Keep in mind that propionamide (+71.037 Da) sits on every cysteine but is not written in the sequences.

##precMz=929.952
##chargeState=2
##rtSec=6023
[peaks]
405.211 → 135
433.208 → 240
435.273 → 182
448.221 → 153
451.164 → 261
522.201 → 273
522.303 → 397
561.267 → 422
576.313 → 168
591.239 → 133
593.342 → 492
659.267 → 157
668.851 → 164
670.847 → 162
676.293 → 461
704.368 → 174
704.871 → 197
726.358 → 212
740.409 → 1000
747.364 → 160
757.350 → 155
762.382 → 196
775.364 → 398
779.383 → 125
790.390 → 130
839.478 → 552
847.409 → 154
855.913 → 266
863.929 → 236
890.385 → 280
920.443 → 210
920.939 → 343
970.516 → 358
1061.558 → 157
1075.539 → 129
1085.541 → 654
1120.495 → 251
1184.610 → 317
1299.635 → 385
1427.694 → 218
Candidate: unidentified
Measured neutral mass: 1857.889 Da

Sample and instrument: The sample was prepared from Homo sapiens. Conditions of this sample: material: cerebral cortex; clinical group: chronic traumatic encephalopathy; extract: sarkosyl-insoluble fraction. Protease used: trypsin. These spectra were measured on timsTOF Pro.